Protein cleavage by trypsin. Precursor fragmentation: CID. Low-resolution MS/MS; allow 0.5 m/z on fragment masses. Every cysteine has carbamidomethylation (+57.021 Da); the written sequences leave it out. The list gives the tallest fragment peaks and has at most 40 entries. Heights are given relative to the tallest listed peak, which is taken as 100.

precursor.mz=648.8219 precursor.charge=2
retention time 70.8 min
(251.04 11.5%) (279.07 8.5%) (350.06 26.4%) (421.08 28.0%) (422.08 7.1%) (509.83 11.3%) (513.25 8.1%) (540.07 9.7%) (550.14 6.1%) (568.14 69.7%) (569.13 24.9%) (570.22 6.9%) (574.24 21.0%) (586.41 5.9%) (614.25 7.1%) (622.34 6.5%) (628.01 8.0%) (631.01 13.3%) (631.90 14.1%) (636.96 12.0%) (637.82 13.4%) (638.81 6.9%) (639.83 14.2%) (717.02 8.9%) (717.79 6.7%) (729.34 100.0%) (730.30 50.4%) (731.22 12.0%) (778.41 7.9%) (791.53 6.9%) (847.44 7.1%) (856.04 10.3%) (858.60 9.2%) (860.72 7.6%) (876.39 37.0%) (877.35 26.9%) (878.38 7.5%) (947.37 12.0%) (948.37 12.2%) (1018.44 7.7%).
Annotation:
729.34 y6+
876.39 y7+ +F
947.37 y8+ +A
1018.44 y9+ +A
509.83 y9++
279.07 b2+ +DY
350.06 b3+ +A
421.08 b4+ +A
568.14 b5+ +F
614.25 y5-H2O+
550.14 b5-H2O+
251.04 a2+
639.83 parent-H2O++
422.08 b4+ M+1
569.13 b5+ M+1
730.30 y6+ M+1
Assignment: DYAAFPASWLR
Assignment confidence: 99%
Lower-ranked matches: nothing close
Molecular formula: C62H85N15O16; Mass error: -0.5 ppm; Bond coverage: 4 of 10; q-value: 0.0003; Order taken from the database: D1-Y2, P6-R11